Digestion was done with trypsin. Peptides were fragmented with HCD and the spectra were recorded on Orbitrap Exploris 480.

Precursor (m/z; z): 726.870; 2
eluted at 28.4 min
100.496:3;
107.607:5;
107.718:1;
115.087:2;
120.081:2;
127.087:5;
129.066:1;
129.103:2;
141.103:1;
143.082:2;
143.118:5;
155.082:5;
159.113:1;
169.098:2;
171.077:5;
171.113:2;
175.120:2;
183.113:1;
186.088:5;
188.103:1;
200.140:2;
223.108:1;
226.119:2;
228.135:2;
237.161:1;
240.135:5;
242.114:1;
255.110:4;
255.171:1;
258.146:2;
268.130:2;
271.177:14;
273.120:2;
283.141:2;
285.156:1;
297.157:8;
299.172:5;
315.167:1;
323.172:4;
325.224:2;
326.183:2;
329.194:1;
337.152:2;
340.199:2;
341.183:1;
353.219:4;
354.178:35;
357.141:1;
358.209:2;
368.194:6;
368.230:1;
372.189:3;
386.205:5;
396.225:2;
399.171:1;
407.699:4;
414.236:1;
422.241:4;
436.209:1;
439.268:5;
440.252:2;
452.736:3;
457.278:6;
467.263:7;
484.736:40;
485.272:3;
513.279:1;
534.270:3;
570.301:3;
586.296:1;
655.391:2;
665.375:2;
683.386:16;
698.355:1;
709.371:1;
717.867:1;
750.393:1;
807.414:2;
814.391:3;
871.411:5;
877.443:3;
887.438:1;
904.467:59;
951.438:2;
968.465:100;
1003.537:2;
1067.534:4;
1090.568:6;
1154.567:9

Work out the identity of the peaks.
127.087 PG-CO internal, 129.066 b2, 143.118 GI-CO internal, 155.082 PG internal, 171.113 GI internal, 175.120 y1, 186.088 b3, 228.135 GGI internal, 240.135 GIS-H2O internal, 242.114 GPS internal, 258.146 GIS internal, 271.177 a4, 299.172 b4, 315.167 GGIS internal, 329.194 y3, 341.183 SVPG internal, 358.209 a5, 368.194 b5-H2O, 386.205 b5, 399.171 PGPM[Oxidation] internal, 407.699 y8^2+, 436.209 y9^2+, 452.736 y10-CH4SO^2+, 457.278 a6, 467.263 b6-H2O, 484.736 y10^2+, 485.272 b6, 513.279 y5, 534.270 y11^2+, 570.301 y6, 717.867 p-H2O^2+, 750.393 y8-CH4SO, 807.414 y9-CH4SO, 814.391 y8, 871.411 y9, 904.467 y10-CH4SO, 951.438 y10-NH3, 968.465 y10, 1003.537 y11-CH4SO, 1067.534 y11, 1090.568 y12-CH4SO, 1154.567 y12

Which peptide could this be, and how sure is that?
1. AGGISVPGPM[Oxidation]GPSGPR	good, 85%
2. AGGISVPGP[Oxidation]MGPSGPR	speculative, 10%
Positional isomers that this scan does not fully resolve.